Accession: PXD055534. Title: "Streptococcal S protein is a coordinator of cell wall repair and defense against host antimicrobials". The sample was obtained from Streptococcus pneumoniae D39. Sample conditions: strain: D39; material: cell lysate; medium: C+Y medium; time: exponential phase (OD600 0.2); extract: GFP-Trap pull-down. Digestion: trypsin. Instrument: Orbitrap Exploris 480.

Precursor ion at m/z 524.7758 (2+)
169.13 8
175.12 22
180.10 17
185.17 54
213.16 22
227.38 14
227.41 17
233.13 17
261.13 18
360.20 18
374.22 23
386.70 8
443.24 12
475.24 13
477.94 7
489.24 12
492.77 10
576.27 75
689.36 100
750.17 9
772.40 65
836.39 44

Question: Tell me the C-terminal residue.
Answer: Arginine [R].

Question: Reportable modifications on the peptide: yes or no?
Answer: Yes: oxidation on M3.

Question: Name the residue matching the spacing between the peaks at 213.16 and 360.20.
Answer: Peak-to-peak difference 147.04; matches methionine (M) with oxidation, residue mass 147.04.

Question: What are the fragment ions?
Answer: 175.12 y1 +R | 374.22 y3 +QA | 489.24 y4 +D | 576.27 y5 +S | 689.36 y6 +L | 836.39 y7 +M(ox) | 475.24 y8 2+ +L | 213.16 b2 +VL | 360.20 b3 +M(ox) | 772.40 y7-CH4SO | 443.24 y8-CH4SO 2+ | 185.17 a2 | 233.13 int LM(ox)-CO | 261.13 int LM(ox)

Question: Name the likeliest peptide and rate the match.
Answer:
* VLM(ox)LSDQAR (firm)

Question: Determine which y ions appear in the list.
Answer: y1, y3, y4, y5, y6, y7 and y8.

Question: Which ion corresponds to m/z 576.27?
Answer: m/z 576.27 is identified as y5, representing the last 5 residues (SDQAR), charge 1+.